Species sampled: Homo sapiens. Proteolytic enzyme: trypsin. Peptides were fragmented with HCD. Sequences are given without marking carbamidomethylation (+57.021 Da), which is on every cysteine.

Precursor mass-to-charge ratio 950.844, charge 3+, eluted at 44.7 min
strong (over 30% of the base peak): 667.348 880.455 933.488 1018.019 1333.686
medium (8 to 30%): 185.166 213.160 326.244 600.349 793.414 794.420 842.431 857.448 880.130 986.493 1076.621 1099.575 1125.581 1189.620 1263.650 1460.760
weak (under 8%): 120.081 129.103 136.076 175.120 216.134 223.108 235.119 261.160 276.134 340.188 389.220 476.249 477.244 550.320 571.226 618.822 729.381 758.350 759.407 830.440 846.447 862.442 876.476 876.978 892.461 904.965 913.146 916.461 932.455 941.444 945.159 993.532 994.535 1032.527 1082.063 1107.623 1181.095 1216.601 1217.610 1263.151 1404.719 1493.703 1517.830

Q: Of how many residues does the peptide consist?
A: The peptide is 24 residues long.

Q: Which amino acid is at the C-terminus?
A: R, that is, arginine.

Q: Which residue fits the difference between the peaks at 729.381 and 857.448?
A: The separation is 128.067, consistent with glutamine (Q) at residue mass 128.059.

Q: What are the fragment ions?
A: 175.120 y1, 600.349 y5, 729.381 y6, 857.448 y7, 986.493 y8, 1099.575 y9, 618.822 y10 2+, 1333.686 y11, 667.348 y11 2+, 1404.719 y12, 904.965 y15 2+, 1018.019 y17 2+, 1082.063 y18 2+, 1125.581 y19 2+, 1189.620 y20 2+, 1263.151 y21 2+, 842.431 y21 3+, 880.130 y22 3+, 913.146 y23 3+, 213.160 b2, 326.244 b3, 1517.830 b13, 876.476 b15 2+, 1181.095 y20-NH3 2+, 185.166 a2, 945.159 parent-NH3 3+, 216.134 SK internal, 235.119 PH internal, 261.160 IF internal, 276.134 FQ internal, 340.188 PEI internal, 389.220 IFQ internal, 476.249 IFQS internal, 477.244 PHLE internal, 120.081 Imm-F, 136.076 Imm-Y, 876.978 b15 2+ iso1, 1263.650 y21 2+ iso1

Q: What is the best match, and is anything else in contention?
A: IVIFQSKPEIQYAPHLEQEPTNLR (high, 99%)